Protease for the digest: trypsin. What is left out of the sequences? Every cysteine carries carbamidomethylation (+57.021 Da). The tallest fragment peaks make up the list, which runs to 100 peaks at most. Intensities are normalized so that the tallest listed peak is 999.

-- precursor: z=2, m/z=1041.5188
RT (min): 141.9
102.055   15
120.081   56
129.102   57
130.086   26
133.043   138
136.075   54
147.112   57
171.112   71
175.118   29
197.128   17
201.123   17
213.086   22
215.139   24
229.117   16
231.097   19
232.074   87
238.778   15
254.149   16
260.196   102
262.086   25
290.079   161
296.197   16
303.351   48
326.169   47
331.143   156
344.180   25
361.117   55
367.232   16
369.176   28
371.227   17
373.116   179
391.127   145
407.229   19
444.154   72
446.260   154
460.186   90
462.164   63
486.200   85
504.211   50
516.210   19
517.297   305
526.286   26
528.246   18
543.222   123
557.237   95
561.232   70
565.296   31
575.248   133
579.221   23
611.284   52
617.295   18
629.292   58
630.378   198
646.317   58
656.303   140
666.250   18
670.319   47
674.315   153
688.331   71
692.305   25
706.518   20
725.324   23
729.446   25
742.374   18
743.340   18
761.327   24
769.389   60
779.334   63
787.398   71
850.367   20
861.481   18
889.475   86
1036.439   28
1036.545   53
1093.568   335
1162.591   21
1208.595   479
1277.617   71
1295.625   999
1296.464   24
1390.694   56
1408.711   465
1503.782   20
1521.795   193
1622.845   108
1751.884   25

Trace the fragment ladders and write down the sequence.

The neutral mass of the precursor (m/z 1041.5188, 2+) is 2081.023 Da.

Starting from water plus a proton (19.018), the y series reads from the C-terminus:
y1 147.112: +128.094 = K
y2 260.196: +113.084 = L/I
y 446.260: +186.064 = a gap that may be W, or A + D, or E + G (this step gives no order)
y 517.297: +71.037 = A
y 630.378: +113.081 = L/I
y 729.446: +99.068 = V
y 889.475: +160.029 = C(+57.02)
y 1036.545: +147.070 = F
y 1093.568: +57.023 = G
y 1208.595: +115.027 = a mass that would fit D
y 1295.625: +87.030 = S
y 1408.711: +113.086 = L/I
y 1521.795: +113.084 = L/I
y 1622.845: +101.050 = T
y 1751.884: +129.039 = E
From the last y ion to the intact peptide (MH+): 330.15 = a gap of unknown composition

The b ions, taken from the N-terminus, build up from a proton (1.007):
b2 171.112: +170.105 = a gap that may be A + V, or G + L/I (this step gives no order)
b3 331.143: +160.031 = C(+57.02)
b4 460.186: +129.043 = E
b5 561.232: +101.046 = T
b6 674.315: +113.083 = L/I
b7 787.398: +113.083 = L/I

Reading, N- to C-terminus: {170.105}CETLLS{115.027}GFCVLA{186.064}LK (unresolved stretches are given as masses). Read L as L or I.

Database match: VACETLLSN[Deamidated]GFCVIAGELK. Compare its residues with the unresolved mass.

VA weighs 170.106, for the gap of 170.105.
N[Deamidated] weighs 115.027, for the gap of 115.027.
GE weighs 186.064, for the gap of 186.064.
Total: 2081.017 Da calculated, 2081.023 Da from the precursor.

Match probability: 0.99
Assigned peaks:
immonium E: 102.055
immonium F: 120.081
y1-18: 129.102
y1-17: 130.086
immonium C(cam): 133.043
y1: 147.112
b2: 171.112
internal-TL-18: 197.128
internal-LS: 201.123
internal-ET-18: 213.086
internal-TL: 215.139
internal-ET: 231.097
internal-AC: 232.074
y2: 260.196
internal-CE-28: 262.086
internal-CE: 290.079
internal-ETL-18: 326.169
b3: 331.143
internal-ETL: 344.180
internal-ACE: 361.117
y3-18: 371.227
internal-CET-18: 373.116
internal-CET: 391.127
y4: 446.260
b4: 460.186
internal-ACET: 462.164
internal-CETL: 504.211
y5: 517.297
b5-18: 543.222
b5: 561.232
y6: 630.378
a6: 646.317
b6-18: 656.303
b6: 674.315
y7: 729.446
b7-18: 769.389
b7: 787.398
y8: 889.475
y9: 1036.545
y10: 1093.568
y11: 1208.595
y12-18: 1277.617
y12: 1295.625
y13-18: 1390.694
y13: 1408.711
y14-18: 1503.782
y14: 1521.795
y15: 1622.845
y16: 1751.884